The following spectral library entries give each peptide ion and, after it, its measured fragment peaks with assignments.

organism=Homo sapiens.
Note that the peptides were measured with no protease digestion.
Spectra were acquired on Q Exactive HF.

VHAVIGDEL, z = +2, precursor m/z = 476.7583
821.4151 / 76 (b8)
769.4921 / 32
722.3487 / 31
692.3748 / 152 (b7)
577.3471 / 46 (b6)
520.3251 / 229 (b5)
492.3292 / 33 (a5)
421.2571 / 49 (HAVI internal)
415.1827 / 31 (y4-H2O)
407.2412 / 321 (b4)
379.2461 / 55 (a4)
336.1678 / 30
308.1726 / 364 (b3)
302.0992 / 42 (GDE internal)
286.1402 / 30 (IGD internal)
245.0780 / 53 (DE internal)
243.1348 / 185 (y2-H2O)
237.1355 / 224 (b2)
220.1089 / 46
197.1294 / 47
183.1134 / 91
173.0564 / 66 (GD internal)
166.0869 / 33
139.1243 / 96
132.1025 / 644 (y1)
130.7650 / 38
130.7544 / 83
130.7405 / 36
130.0504 / 39
129.1029 / 93
120.0815 / 93
110.0720 / 73 (Imm-H)
102.0557 / 299 (Imm-E)
86.0973 / 1000 (Imm-L/I)
84.0815 / 68
84.0452 / 106 (Imm-E-H2O)
83.6884 / 33
83.6829 / 46
83.6770 / 34
72.0817 / 169 (Imm-V)
Confidence in the match: 99%

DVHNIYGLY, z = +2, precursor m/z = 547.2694
1040.7596 / 67
941.3323 / 62
799.3779 / 371 (b7)
791.1050 / 62
691.2439 / 56
579.2901 / 183 (b5)
551.2976 / 58 (a5)
523.0307 / 67
466.2052 / 297 (b4)
382.2183 / 40
355.8601 / 42
352.1617 / 73 (b3)
348.0204 / 46
309.6582 / 38
295.1654 / 72 (y2)
258.1110 / 36
252.1098 / 52 (HN internal)
229.1194 / 67
211.1087 / 37
201.1241 / 92
199.1808 / 38
182.0822 / 762 (y1)
165.0555 / 377
147.0447 / 36
143.1183 / 69
136.0764 / 591 (Imm-Y)
130.7807 / 76
130.7683 / 82
130.7539 / 268
130.7415 / 63
130.7290 / 70
129.1028 / 150
120.0817 / 62
119.6589 / 42
110.0721 / 62 (Imm-H)
105.1708 / 36
93.1599 / 39
86.0973 / 1000 (Imm-L/I)
83.6832 / 280
83.6708 / 86
Confidence in the match: 99%